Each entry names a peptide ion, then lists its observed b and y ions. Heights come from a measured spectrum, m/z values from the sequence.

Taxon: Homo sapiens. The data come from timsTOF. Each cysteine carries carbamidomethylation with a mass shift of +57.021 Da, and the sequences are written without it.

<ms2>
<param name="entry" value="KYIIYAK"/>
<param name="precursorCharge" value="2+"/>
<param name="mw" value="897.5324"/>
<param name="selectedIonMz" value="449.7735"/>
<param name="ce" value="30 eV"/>
<mz>218.150 381.213 405.250 494.297 518.334 607.381 681.397 752.434 770.445</mz>
<ab>0.59 1.00 0.31 0.42 0.10 0.94 0.43 0.23 0.47</ab>
<ann>"y2" "y3" "b3" "y4" "b4" "y5" "b5" "b6" "y6"</ann>
</ms2>

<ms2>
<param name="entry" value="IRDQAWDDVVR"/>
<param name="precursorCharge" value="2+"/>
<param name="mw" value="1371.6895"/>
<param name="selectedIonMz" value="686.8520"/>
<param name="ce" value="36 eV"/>
<mz>373.256 385.219 488.283 513.278 603.310 789.389 860.426 885.421 988.485 1000.448 1099.517 1198.585</mz>
<ab>0.76 0.66 0.81 0.69 0.99 0.77 0.49 0.37 0.95 0.71 0.48 1.00</ab>
<ann>"y3" "b3" "y4" "b4" "y5" "y6" "y7" "b7" "y8" "b8" "b9" "b10"</ann>
</ms2>

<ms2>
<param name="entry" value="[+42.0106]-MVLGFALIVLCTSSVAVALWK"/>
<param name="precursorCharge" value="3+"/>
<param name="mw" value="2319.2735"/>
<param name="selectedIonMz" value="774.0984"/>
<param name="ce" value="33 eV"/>
<mz>667.860 717.395 774.422 887.506 986.574 1334.714 1433.782</mz>
<ab>0.66 1.00 0.37 0.85 0.43 0.04 0.50</ab>
<ann>"y12++" "y13++" "b7" "b8" "b9" "y12" "y13"</ann>
</ms2>

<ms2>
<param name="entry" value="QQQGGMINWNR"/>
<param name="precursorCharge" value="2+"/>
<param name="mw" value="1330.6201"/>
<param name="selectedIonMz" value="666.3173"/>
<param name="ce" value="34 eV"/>
<mz>257.124 385.183 442.204 475.241 499.226 589.284 702.368 743.350 833.409 890.430 947.452 1075.510</mz>
<ab>0.21 0.89 0.61 0.77 0.70 0.73 0.41 0.67 0.33 1.00 0.56 0.44</ab>
<ann>"b2" "b3" "b4" "y3" "b5" "y4" "y5" "b7" "y6" "y7" "y8" "y9"</ann>
</ms2>

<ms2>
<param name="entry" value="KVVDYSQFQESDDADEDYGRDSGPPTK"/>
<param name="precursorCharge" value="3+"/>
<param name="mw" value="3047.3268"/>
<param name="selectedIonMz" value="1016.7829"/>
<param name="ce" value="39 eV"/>
<mz>327.239 442.266 539.270 586.320 605.329 661.305 692.361 771.341 912.880 977.401 1077.532 1222.510 1232.015 1304.041 1361.555</mz>
<ab>0.50 1.00 0.62 0.50 0.28 0.42 0.19 0.84 0.48 0.46 0.34 0.80 0.77 0.39 0.46</ab>
<ann>"b3" "y4" "y10++" "y6" "b5" "y12++" "b6" "b13++" "y17++" "y18++" "y10" "y22++" "b21++" "y23++" "y24++"</ann>
</ms2>

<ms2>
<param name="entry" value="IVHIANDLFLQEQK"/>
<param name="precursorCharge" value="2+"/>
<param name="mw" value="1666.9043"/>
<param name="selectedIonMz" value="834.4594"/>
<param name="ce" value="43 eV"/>
<mz>350.219 404.214 463.303 534.340 645.357 763.410 792.425 876.494 1020.536 1023.562 1134.579 1136.646 1205.616 1264.705 1318.700 1554.828</mz>
<ab>0.57 0.33 0.73 0.84 0.83 0.24 0.80 0.70 0.73 0.51 1.00 0.68 0.83 0.14 0.72 0.65</ab>
<ann>"b3" "y3" "b4" "b5" "y5" "b7" "y6" "b8" "y8" "b9" "y9" "b10" "y10" "b11" "y11" "y13"</ann>
</ms2>

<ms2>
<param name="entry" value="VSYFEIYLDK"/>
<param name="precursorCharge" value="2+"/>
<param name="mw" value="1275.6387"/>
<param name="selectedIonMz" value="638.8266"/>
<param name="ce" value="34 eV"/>
<mz>262.140 350.171 375.224 497.239 538.287 626.282 651.371 739.366 780.414 927.482 1015.513 1090.546 1177.578</mz>
<ab>0.65 0.23 0.71 0.62 1.00 0.49 0.38 0.54 0.98 0.75 0.68 0.27 0.23</ab>
<ann>"y2" "b3" "y3" "b4" "y4" "b5" "y5" "b6" "y6" "y7" "b8" "y8" "y9"</ann>
</ms2>

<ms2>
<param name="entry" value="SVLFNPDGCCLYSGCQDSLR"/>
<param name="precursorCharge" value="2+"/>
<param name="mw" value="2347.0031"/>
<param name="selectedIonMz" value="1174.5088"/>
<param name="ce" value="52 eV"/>
<mz>300.192 375.235 447.260 490.262 561.303 618.321 778.351 835.373 922.405 990.435 1085.468 1263.550</mz>
<ab>0.74 0.39 0.62 0.50 0.43 0.21 1.00 0.92 0.08 0.15 0.32 0.62</ab>
<ann>"b3" "y3" "b4" "y4" "b5" "y5" "y6" "y7" "y8" "b9" "y9" "b11"</ann>
</ms2>

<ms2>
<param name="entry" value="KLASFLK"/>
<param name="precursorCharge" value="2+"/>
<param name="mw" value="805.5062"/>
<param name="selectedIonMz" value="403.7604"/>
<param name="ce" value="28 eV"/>
<mz>260.197 407.265 494.297 547.324 565.334 660.408 678.419</mz>
<ab>1.00 0.53 0.56 0.35 0.69 0.94 0.70</ab>
<ann>"y2" "y3" "y4" "b5" "y5" "b6" "y6"</ann>
</ms2>

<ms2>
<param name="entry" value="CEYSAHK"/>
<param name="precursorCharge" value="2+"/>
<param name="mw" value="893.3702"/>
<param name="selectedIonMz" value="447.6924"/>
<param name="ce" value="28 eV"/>
<mz>284.172 290.081 355.209 442.241 453.144 540.176 605.304 734.347</mz>
<ab>0.80 0.88 0.98 0.77 0.52 0.53 1.00 0.91</ab>
<ann>"y2" "b2" "y3" "y4" "b3" "b4" "y5" "y6"</ann>
</ms2>

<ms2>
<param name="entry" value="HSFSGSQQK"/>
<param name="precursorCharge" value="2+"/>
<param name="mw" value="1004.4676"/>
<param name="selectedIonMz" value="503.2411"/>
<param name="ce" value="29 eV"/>
<mz>459.199 490.262 634.315 731.311 781.384 859.369 868.416</mz>
<ab>0.29 0.76 0.67 0.76 1.00 0.80 0.75</ab>
<ann>"b4" "y4" "y6" "b7" "y7" "b8" "y8"</ann>
</ms2>

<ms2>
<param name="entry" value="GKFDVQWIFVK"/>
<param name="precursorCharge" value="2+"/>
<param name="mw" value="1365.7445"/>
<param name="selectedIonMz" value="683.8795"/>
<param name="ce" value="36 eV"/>
<mz>333.192 393.250 448.219 506.334 547.287 675.346 692.413 820.472 861.425 919.540 974.509 1034.567 1121.578 1181.635</mz>
<ab>0.61 1.00 0.61 0.47 0.27 0.28 0.44 0.06 0.58 0.17 0.66 0.34 0.34 0.30</ab>
<ann>"b3" "y3" "b4" "y4" "b5" "b6" "y5" "y6" "b7" "y7" "b8" "y8" "b9" "y9"</ann>
</ms2>

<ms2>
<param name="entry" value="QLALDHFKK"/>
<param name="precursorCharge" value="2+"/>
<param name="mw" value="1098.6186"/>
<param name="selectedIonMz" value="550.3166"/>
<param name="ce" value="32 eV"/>
<mz>422.276 559.335 674.362 787.446 858.483 971.567</mz>
<ab>0.38 1.00 0.84 0.65 0.12 0.14</ab>
<ann>"y3" "y4" "y5" "y6" "y7" "y8"</ann>
</ms2>